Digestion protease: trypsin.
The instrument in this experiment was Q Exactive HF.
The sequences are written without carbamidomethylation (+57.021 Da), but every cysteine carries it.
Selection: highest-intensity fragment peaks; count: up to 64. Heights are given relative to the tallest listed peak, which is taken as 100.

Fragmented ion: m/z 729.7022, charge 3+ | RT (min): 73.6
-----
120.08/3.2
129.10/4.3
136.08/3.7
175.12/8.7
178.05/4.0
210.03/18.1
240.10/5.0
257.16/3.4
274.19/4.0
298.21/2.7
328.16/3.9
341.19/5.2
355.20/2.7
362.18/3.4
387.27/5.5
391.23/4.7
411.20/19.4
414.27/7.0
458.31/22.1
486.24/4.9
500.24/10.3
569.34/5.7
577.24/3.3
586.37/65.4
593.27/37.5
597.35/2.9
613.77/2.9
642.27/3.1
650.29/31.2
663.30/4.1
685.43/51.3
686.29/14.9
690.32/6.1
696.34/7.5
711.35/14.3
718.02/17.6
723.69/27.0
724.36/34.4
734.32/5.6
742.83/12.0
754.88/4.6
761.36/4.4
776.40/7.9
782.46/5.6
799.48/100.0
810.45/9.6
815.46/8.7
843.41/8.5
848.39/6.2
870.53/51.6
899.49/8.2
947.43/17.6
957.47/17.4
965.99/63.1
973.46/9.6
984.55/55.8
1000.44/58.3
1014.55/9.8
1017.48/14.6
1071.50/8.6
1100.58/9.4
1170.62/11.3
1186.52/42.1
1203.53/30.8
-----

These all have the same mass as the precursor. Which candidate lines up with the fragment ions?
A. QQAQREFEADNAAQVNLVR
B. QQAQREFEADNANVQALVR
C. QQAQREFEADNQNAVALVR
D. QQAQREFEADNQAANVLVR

Answer: B
Matching b and y ions: 12 for A, 15 for B, 12 for C and 11 for D.

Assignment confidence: high, 99%
Fragment ions:
* 120.08 = imm F
* 175.12 = y1
* 240.10 = b2-NH3
* 257.16 = y2-NH3
* 274.19 = y2
* 328.16 = b3
* 362.18 = b6-H2O(2+)
* 387.27 = y3
* 458.31 = y4
* 500.24 = b8-H2O(2+)
* 569.34 = y5-NH3
* 586.37 = y5
* 593.27 = b10-H2O(2+)
* 650.29 = b11-H2O(2+)
* 685.43 = y6
* 686.29 = b12-NH3(2+)
* 723.69 = precursor-H2O(3+)
* 742.83 = b13-H2O(2+)
* 782.46 = y7-NH3
* 799.48 = y7
* 870.53 = y8
* 957.47 = b17(2+)
* 965.99 = y17(2+)
* 984.55 = y9
* 1000.44 = b8-NH3
* 1017.48 = b8
* 1071.50 = b9-NH3
* 1170.62 = y11
* 1186.52 = b10-NH3
* 1203.53 = b10